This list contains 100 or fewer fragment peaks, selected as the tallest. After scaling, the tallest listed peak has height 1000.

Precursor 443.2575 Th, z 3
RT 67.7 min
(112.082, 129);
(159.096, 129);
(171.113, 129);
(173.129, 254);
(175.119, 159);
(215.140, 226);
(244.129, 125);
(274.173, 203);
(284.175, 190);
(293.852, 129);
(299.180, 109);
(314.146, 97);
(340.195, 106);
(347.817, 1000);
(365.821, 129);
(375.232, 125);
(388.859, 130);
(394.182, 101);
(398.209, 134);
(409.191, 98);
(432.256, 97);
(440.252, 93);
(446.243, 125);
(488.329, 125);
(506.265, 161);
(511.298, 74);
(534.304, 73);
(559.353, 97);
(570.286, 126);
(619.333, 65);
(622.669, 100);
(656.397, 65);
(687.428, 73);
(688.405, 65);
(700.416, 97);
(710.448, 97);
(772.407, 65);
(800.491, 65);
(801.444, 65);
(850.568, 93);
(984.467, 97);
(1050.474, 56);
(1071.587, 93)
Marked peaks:
mz,ion
175.119,y1
215.140,b2
274.173,a3
375.232,y3
559.353,y5
687.428,y6
800.491,y7
Match: TLSPELQALTVR
Certainty: 0.99
Modified residues: none
Elemental formula: C58H102N16O19
Theoretical neutral mass: 1326.7507 Da
Share of listed intensity explained: 16%
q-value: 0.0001
Order taken from the database: T1-L2, S3-E5, A8-L9, T10-V11

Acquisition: The sample comes from Corynebacterium glutamicum ATCC 13032. Proteins were proteolysed with trypsin. Instrument of acquisition: TripleTOF 6600.